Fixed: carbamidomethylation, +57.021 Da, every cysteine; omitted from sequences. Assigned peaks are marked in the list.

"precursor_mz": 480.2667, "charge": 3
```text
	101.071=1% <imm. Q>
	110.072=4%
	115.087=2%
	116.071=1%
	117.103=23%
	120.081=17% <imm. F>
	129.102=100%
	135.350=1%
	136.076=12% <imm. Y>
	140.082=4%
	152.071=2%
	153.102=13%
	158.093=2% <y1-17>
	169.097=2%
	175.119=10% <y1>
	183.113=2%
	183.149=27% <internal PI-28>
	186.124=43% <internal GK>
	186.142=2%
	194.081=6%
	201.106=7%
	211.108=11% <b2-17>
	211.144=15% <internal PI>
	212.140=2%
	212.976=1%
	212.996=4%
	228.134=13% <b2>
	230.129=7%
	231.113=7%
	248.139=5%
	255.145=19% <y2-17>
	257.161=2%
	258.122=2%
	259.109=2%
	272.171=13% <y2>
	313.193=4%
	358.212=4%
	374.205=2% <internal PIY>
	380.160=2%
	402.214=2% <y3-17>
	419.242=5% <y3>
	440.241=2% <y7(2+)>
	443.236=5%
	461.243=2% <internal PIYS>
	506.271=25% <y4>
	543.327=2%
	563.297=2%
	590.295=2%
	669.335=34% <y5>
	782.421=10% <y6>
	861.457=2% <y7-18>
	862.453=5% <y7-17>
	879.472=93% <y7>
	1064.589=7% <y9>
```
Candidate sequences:
1. VQFGKPIYSFPR 0.99
Modifications: none
Calculated mass: 1437.7769 Da
Mass error: +1.0 ppm
Share of listed intensity explained: 63%
Cleavages seen: 9 of 11
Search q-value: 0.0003
Measured neutral mass: 1437.778 Da

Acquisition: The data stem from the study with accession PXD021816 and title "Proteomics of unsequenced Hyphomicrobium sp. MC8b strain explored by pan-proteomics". Taxonomy: Hyphomicrobium sp. MC8b. The sample: strain: MC8b; material: cells; medium: mineral minimal medium; time: exponential phase; genome: PRJEB40967. For digestion, trypsin was used. Data acquired on Q Exactive HF.